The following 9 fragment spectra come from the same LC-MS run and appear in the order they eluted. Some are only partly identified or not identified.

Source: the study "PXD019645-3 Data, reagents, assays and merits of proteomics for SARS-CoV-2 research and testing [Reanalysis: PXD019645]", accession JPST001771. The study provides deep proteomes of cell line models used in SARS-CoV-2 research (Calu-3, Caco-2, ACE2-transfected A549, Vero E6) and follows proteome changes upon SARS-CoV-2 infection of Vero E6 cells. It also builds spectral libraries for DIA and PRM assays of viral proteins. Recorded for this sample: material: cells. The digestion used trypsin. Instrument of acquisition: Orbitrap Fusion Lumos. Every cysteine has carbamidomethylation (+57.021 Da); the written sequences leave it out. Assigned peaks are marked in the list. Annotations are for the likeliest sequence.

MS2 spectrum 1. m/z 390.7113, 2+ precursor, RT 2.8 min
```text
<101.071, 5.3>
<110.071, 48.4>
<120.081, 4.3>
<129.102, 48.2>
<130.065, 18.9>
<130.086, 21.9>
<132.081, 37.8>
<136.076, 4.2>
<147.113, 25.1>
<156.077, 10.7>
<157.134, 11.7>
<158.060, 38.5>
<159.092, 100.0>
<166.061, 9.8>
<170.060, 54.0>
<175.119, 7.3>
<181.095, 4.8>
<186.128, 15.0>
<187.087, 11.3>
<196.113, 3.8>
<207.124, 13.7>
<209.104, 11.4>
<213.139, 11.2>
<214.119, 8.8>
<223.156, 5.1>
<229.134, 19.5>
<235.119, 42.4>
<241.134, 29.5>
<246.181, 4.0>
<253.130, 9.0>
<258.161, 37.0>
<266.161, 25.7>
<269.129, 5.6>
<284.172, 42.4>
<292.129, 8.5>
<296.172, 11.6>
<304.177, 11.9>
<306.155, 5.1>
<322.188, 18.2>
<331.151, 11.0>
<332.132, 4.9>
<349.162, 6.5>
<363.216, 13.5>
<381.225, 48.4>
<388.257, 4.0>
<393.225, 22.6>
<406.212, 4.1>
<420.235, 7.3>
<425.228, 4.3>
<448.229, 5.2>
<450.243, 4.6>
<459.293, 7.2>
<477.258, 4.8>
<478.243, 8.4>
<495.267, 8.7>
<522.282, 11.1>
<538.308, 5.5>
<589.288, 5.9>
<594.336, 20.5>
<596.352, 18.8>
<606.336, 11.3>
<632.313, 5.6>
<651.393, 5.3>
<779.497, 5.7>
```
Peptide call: no confident match
Measured neutral mass: 779.408 Da

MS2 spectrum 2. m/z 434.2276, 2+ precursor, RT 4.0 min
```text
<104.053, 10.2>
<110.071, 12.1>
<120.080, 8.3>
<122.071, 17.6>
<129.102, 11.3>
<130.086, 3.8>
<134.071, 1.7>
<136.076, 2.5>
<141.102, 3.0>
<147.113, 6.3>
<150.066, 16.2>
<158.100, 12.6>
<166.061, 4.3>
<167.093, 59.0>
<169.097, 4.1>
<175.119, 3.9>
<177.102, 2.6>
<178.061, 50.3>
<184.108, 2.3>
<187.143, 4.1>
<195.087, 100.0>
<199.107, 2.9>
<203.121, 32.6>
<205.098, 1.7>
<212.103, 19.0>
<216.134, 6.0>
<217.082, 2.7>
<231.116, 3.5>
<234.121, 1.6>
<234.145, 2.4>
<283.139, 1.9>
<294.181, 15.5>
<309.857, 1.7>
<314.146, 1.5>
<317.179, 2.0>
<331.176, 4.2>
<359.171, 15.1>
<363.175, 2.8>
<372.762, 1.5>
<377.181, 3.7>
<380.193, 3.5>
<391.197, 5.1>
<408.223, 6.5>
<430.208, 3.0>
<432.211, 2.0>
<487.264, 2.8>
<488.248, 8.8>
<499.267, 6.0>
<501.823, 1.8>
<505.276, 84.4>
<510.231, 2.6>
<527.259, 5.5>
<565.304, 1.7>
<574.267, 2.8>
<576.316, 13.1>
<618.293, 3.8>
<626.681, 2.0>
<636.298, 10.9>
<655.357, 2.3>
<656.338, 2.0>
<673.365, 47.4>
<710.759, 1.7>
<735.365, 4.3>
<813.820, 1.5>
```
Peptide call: unassigned
Measured neutral mass: 866.441 Da

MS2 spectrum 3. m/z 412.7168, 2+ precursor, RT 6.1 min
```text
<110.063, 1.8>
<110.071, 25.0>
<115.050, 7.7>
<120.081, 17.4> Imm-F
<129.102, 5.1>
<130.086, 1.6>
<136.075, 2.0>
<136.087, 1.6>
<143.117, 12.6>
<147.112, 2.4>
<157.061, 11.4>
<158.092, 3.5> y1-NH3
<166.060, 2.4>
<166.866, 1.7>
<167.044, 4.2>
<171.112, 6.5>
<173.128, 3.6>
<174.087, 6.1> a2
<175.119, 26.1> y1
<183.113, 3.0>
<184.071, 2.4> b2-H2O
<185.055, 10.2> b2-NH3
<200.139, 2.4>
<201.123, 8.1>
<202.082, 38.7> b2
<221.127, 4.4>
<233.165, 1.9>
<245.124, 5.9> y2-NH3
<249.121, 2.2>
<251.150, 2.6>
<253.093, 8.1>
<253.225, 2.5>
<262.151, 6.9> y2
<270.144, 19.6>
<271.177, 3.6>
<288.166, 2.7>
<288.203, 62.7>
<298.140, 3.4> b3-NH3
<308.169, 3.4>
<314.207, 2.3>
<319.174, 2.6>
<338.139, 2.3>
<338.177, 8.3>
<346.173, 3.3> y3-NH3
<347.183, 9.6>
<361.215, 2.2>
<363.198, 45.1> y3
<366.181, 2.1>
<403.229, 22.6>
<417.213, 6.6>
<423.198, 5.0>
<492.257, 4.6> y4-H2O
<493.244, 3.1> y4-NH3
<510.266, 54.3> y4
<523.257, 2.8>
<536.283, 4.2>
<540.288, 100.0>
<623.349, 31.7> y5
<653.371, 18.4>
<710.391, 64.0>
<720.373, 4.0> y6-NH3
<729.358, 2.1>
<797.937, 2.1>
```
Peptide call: SNLFTSR
Posterior probability: 75%
Alternative assignments: SNIFTSR - 15%
Measured neutral mass: 823.419 Da

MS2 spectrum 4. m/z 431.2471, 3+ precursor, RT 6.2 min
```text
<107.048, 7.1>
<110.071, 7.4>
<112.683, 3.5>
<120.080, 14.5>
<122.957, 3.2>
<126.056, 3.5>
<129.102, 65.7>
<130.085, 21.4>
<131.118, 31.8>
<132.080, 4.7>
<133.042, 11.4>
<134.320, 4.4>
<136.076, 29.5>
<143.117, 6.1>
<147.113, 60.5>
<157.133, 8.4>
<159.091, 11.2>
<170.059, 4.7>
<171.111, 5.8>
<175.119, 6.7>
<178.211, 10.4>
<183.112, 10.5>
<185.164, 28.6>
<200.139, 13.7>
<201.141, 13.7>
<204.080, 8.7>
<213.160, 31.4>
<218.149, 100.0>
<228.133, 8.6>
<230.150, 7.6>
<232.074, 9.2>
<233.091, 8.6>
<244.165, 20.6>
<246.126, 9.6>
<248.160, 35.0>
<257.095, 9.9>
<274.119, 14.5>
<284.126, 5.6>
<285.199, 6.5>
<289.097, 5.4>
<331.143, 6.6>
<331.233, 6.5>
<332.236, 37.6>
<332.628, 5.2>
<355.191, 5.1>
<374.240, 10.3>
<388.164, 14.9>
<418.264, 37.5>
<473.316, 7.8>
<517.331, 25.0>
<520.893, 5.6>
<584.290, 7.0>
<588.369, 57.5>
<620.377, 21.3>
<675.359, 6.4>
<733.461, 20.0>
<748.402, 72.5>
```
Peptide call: no confident match
Measured neutral mass: 1290.719 Da

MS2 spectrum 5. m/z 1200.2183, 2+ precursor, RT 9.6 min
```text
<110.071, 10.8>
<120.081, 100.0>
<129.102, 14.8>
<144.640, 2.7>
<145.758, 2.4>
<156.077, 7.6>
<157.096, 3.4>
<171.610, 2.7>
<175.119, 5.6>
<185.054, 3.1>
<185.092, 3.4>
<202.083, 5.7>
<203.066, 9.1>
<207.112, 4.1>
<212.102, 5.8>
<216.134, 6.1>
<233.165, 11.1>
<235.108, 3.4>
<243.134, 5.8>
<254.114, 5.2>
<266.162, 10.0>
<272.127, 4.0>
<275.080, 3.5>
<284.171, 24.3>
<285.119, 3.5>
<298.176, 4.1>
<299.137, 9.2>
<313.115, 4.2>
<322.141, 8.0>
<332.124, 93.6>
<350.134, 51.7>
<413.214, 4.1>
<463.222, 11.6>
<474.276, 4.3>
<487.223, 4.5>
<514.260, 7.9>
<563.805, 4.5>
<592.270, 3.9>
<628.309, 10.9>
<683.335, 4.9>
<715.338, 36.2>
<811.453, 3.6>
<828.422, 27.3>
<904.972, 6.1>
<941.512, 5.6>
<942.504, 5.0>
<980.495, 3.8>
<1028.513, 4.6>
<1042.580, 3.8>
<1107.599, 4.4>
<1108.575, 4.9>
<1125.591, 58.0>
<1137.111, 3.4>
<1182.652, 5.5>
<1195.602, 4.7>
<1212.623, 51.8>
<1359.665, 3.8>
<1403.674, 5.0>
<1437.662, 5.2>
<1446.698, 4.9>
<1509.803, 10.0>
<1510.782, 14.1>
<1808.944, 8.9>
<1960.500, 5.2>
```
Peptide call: not identified
Measured neutral mass: 2398.422 Da

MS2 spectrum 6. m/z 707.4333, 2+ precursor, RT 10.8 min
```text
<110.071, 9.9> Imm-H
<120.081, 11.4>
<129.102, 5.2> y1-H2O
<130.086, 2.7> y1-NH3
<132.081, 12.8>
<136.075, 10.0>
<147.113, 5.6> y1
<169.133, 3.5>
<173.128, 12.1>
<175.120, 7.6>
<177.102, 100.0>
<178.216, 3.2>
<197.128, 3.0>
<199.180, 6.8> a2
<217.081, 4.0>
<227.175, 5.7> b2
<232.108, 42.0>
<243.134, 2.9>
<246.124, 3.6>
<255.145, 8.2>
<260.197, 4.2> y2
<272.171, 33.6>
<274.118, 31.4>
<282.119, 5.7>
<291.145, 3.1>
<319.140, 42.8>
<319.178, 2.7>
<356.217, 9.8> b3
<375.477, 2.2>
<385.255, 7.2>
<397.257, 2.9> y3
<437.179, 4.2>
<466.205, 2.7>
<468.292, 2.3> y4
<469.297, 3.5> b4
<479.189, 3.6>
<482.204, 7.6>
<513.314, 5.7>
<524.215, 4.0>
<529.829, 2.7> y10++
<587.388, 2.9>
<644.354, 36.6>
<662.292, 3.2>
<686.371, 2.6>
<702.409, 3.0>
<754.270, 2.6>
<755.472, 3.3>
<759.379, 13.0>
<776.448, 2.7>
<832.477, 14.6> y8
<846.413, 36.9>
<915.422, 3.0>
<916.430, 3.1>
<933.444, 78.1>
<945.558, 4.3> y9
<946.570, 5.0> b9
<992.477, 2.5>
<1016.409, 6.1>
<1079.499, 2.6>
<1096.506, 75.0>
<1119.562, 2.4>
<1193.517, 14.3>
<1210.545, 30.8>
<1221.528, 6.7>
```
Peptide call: LLELIGHAVAHLK
Posterior probability: 90%
Modified residues: none | Intensity explained: 11% | Measured neutral mass: 1412.852 Da | Order taken from the database: G6-V9

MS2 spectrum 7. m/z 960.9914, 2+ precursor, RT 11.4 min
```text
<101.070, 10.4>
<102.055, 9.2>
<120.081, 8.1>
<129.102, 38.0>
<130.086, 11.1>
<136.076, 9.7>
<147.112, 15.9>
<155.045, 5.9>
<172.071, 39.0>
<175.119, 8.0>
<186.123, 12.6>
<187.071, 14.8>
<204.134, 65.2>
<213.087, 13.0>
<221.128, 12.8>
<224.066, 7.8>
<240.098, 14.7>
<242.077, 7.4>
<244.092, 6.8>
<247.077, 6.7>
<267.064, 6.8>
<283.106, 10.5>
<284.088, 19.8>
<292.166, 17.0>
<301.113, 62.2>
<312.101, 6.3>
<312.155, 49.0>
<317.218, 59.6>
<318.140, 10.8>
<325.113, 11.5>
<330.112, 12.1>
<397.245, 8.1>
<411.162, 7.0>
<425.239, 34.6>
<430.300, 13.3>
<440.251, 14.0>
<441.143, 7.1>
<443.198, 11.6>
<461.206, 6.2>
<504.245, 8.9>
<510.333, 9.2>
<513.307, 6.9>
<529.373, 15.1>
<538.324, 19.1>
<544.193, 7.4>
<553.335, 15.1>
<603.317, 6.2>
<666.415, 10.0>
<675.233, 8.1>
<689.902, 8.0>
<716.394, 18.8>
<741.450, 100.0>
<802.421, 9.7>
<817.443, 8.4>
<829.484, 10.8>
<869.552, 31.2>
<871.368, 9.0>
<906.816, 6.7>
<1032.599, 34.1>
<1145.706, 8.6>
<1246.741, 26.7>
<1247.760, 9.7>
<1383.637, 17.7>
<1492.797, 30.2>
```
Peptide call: unidentified
Measured neutral mass: 1919.968 Da

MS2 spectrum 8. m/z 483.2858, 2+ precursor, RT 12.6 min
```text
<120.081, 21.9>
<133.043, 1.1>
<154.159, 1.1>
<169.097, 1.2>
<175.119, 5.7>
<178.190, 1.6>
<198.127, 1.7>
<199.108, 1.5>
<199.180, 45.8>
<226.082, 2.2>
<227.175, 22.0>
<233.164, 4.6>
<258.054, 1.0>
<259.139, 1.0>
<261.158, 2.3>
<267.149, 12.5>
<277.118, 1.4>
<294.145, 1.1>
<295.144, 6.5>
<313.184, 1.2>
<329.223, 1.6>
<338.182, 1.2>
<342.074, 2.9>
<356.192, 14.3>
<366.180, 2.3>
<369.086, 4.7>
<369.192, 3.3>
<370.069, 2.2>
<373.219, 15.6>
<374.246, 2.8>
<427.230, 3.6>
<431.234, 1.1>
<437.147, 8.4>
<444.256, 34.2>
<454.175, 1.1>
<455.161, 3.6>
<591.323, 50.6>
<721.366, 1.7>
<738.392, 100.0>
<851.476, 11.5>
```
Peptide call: not identified
Measured neutral mass: 964.557 Da

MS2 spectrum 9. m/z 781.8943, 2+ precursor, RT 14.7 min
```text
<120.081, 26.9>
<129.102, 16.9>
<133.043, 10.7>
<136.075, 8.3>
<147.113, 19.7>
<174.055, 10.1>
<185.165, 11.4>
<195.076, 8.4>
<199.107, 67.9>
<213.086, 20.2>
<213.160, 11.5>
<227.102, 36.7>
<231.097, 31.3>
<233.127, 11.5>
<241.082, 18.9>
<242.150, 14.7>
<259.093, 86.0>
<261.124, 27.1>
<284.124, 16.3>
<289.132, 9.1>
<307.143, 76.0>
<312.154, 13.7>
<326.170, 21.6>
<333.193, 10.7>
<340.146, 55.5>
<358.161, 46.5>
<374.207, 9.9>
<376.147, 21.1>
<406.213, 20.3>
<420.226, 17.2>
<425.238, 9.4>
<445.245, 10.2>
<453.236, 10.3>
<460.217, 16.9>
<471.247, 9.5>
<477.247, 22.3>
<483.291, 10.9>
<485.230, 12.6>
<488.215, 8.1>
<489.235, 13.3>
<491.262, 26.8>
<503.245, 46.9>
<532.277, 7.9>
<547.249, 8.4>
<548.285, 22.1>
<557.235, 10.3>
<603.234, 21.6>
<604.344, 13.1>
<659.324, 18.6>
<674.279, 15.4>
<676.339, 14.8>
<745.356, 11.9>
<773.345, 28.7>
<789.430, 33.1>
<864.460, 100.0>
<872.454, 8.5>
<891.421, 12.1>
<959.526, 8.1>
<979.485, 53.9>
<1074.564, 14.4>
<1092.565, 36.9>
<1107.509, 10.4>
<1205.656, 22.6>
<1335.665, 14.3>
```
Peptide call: unidentified
Measured neutral mass: 1561.774 Da